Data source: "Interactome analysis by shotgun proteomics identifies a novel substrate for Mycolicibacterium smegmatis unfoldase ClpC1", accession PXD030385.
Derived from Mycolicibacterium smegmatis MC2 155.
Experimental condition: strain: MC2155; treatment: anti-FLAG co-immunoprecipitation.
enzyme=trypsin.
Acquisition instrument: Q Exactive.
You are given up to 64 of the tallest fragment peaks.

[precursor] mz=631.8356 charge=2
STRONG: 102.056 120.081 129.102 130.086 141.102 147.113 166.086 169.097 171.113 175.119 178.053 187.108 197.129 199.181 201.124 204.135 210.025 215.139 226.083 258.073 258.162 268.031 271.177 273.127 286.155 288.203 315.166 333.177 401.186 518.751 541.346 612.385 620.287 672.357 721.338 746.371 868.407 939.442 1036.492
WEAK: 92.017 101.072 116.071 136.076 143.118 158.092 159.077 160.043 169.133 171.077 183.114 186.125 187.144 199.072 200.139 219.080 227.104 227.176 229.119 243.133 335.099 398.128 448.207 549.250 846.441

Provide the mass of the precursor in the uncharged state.
1261.657 Da, the result of (m/z minus 1.00728) times 2.

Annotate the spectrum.
y1+ 147.113, y2+ 204.135, y3+ 333.177, y4+ 448.207, y5+ 549.250, y6+ 620.287, y7+ 721.338, y8+ 868.407, y9+ 939.442, y10+ 1036.492, y10++ 518.751, b2+ 227.176, y1-H2O+ 129.102, y1-NH3+ 130.086, y2-H2O+ 186.125, y2-NH3+ 187.108, y3-H2O+ 315.166, a2+ 199.181, Imm-E 102.056, Imm-F 120.081

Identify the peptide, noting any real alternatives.
IIPAFTATDEGK
Match confidence: 0.99

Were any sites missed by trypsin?
Missed sites: 0.

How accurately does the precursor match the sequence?
The calculated m/z equals 631.8350; accordingly, the error equals +1.0 ppm.